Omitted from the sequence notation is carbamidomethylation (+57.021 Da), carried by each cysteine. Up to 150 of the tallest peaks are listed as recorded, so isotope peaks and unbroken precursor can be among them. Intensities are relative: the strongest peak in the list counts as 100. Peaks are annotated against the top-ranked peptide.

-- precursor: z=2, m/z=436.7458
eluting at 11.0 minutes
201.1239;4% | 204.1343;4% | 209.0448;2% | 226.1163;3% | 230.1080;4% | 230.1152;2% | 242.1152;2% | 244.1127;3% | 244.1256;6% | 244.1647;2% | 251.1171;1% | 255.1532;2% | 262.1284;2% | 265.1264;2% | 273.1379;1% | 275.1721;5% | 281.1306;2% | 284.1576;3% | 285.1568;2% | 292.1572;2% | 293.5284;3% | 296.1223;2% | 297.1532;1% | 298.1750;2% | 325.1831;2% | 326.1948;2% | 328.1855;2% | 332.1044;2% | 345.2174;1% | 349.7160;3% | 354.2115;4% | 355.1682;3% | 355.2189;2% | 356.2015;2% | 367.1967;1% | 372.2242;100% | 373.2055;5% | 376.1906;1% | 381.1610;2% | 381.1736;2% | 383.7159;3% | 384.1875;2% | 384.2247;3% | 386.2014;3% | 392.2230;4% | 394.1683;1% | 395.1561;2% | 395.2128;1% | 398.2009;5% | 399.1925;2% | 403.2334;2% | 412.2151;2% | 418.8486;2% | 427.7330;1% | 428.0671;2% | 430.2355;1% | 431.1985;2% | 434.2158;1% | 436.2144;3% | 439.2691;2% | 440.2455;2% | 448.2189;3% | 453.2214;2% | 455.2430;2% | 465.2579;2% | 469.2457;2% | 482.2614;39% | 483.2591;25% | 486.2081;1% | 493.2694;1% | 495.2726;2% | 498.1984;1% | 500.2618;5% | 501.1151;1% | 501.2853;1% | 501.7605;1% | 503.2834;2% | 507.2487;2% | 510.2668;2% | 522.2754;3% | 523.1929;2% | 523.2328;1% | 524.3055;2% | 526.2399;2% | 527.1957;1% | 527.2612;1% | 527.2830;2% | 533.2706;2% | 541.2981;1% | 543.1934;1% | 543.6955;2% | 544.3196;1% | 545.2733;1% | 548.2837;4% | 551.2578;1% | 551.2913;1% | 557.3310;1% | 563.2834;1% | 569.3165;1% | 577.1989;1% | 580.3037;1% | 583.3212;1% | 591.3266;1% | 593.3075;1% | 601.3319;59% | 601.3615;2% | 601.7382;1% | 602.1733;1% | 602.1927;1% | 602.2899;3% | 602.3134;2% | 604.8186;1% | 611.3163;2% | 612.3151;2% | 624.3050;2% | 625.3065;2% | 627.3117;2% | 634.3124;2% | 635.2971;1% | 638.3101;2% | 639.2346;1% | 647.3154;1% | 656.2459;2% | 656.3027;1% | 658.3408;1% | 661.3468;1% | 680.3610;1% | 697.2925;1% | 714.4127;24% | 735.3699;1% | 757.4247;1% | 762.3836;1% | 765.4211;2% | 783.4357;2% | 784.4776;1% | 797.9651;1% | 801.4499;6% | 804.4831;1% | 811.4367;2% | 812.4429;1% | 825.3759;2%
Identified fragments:
372.2242	y4
601.3319	y6
714.4127	y7
801.4499	y8
275.1721	y3
373.2055	b4
398.2009	int(TQPA)
204.1343	y2
354.2115	y4-H2O
201.1239	int(SL)
392.2230	y8-H2O^2+
226.1163	int(QP)
244.1647	a3
230.1152	int(TQ)
783.4357	y8-H2O
583.3212	y6-H2O
297.1532	int(QPA)
580.3037	b6-H2O
427.7330	precursor-H2O^2+
Top hit: ASLTQPAGK
Estimated confidence: confident, 99%
Mods: none
Protein: Hypothetical disulfide bond formation protein B (BruAb1_1630, Q57BN4)
Residues the ladder does not order: G8-K9

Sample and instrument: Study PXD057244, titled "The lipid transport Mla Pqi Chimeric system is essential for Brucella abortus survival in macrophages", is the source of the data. Sample origin: Brucella abortus. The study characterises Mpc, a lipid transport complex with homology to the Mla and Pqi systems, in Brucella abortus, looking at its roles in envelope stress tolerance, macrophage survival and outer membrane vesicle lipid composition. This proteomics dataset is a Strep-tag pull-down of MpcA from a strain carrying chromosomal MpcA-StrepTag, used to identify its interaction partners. Proteins were subjected to digestion with trypsin. The spectra were recorded on timsTOF Pro.